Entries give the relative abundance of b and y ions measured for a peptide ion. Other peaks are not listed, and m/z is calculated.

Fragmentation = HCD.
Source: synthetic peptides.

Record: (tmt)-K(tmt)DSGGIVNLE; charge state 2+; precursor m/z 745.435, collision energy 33
615.366/100.0 [b8^2+], 558.345/43.0 [b7^2+], 508.811/34.0 [b6^2+],
671.908/29.0 [b9^2+], 452.269/11.0 [b5^2+], 1016.614/8.0 [b6],
261.145/7.0 [y2], 1115.682/7.0 [b7], 702.455/4.0 [b2],
375.187/3.0 [y3], 903.530/3.0 [b5], 1229.725/3.0 [b8],
148.060/2.0 [y1], 587.428/2.0 [b1], 474.256/1.0 [y4]

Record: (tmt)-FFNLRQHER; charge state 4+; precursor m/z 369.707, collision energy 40
377.239/100.0 [b1], 175.119/71.0 [y1], 304.162/41.0 [y2],
441.220/19.0 [y3], 569.279/17.0 [y4], 524.307/16.0 [b2],
638.350/9.0 [b3], 419.736/8.0 [y6^2+], 363.194/7.0 [y5^2+],
751.434/6.0 [b4], 476.757/5.0 [y7^2+], 454.271/4.0 [b5^2+],
518.300/2.0 [b6^2+], 550.291/1.0 [y8^2+]

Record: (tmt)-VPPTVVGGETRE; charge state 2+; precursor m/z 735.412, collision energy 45
329.239/100.0 [b1], 1141.585/78.0 [y11], 405.209/60.0 [y3],
648.295/46.0 [y6], 747.363/46.0 [y7], 1044.532/46.0 [y10],
947.479/34.0 [y9], 846.432/29.0 [y8], 624.392/12.0 [b4],
591.273/9.0 [y5], 723.460/9.0 [b5], 304.162/8.0 [y2],
426.291/4.0 [b2], 571.296/4.0 [y11^2+], 534.252/3.0 [y4],
148.060/2.0 [y1], 822.529/2.0 [b6], 522.770/1.0 [y10^2+]

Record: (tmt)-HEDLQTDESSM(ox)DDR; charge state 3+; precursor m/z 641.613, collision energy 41
611.299/100.0 [b3], 306.153/71.0 [b3^2+], 290.146/32.0 [y2],
367.229/23.0 [b1], 175.119/22.0 [y1], 724.383/22.0 [b4],
496.272/12.0 [b2], 248.639/7.0 [b2^2+], 362.695/7.0 [b4^2+],
726.272/7.0 [y6], 405.173/6.0 [y3], 852.441/6.0 [b5],
639.240/5.0 [y5], 426.724/4.0 [b5^2+], 184.118/3.0 [b1^2+],
855.315/3.0 [y7], 970.342/3.0 [y8], 552.208/2.0 [y4],
1071.390/2.0 [y9], 1068.516/1.0 [b7]

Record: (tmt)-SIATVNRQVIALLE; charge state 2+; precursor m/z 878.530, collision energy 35
691.919/100.0 [b11^2+], 748.462/95.0 [b12^2+], 656.401/40.0 [b10^2+],
805.004/34.0 [b13^2+], 599.859/24.0 [b9^2+], 317.202/20.0 [b1],
430.286/14.0 [b2], 261.145/13.0 [y2], 486.295/11.0 [b7^2+],
501.323/10.0 [b3], 602.371/9.0 [b4], 550.325/8.0 [b8^2+],
701.440/8.0 [b5], 1326.774/8.0 [y12], 148.060/5.0 [y1],
815.482/4.0 [b6], 1055.621/4.0 [y9], 1255.737/4.0 [y11],
1382.832/4.0 [b11], 1154.689/3.0 [y10], 1198.711/3.0 [b9],
1311.795/3.0 [b10], 1439.858/3.0 [y13], 374.229/2.0 [y3],
941.578/2.0 [y8]

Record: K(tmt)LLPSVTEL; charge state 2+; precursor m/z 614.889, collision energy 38
584.433/100.0 [b3], 471.349/43.0 [b2], 768.518/18.0 [b5],
867.586/10.0 [b6], 132.102/4.0 [y1], 362.192/4.0 [y3],
484.821/4.0 [b7^2+], 261.145/3.0 [y2], 645.345/3.0 [y6],
341.247/2.0 [b4^2+], 384.763/2.0 [b5^2+], 968.634/2.0 [b7]

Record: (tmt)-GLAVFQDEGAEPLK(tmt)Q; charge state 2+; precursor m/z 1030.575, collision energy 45
471.313/100.0 [b3], 400.276/82.0 [b2], 287.192/56.0 [b1],
570.381/43.0 [b4], 714.471/18.0 [y4], 504.334/16.0 [y2],
717.450/9.0 [b5], 960.535/8.0 [b7], 617.418/4.0 [y3],
845.508/4.0 [b6], 1089.578/3.0 [b8], 1146.599/3.0 [b9],
1217.636/2.0 [b10], 843.514/1.0 [y5]

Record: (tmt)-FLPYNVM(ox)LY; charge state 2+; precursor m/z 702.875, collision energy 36
864.482/100.0 [b5], 490.323/85.0 [b2], 750.439/38.0 [b4],
377.239/21.0 [b1], 963.550/19.0 [b6], 295.165/7.0 [y2],
182.081/5.0 [y1], 587.375/4.0 [b3], 1110.586/3.0 [b7],
442.201/2.0 [y3]

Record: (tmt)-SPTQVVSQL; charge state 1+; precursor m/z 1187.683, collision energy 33
742.430/100.0 [b5], 643.361/82.0 [b4], 841.498/76.0 [b6],
317.202/39.0 [b1], 928.530/29.0 [b7], 1056.589/17.0 [b8],
515.303/16.0 [b3], 871.488/8.0 [y8], 414.255/2.0 [b2],
347.193/1.0 [y3]

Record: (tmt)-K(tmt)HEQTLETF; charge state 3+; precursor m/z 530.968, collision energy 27
662.885/100.0 [b7^2+], 598.364/37.0 [b6^2+], 166.086/32.0 [y1],
267.134/31.0 [y2], 713.409/30.0 [b8^2+], 541.822/29.0 [b5^2+],
491.298/9.0 [b4^2+], 427.268/4.0 [b3^2+], 362.747/2.0 [b2^2+]

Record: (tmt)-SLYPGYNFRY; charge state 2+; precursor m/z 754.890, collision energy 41
593.350/100.0 [b3], 430.286/95.0 [b2], 317.202/86.0 [b1],
916.431/51.0 [y7], 747.424/50.0 [b5], 1079.495/13.0 [y8],
1192.579/12.0 [y9], 910.487/11.0 [b6], 1024.530/9.0 [b7],
485.251/8.0 [y3], 338.182/7.0 [y2], 599.294/7.0 [y4],
819.378/6.0 [y6], 664.353/4.0 [b9^2+], 762.357/4.0 [y5],
182.081/2.0 [y1], 458.719/1.0 [y7^2+]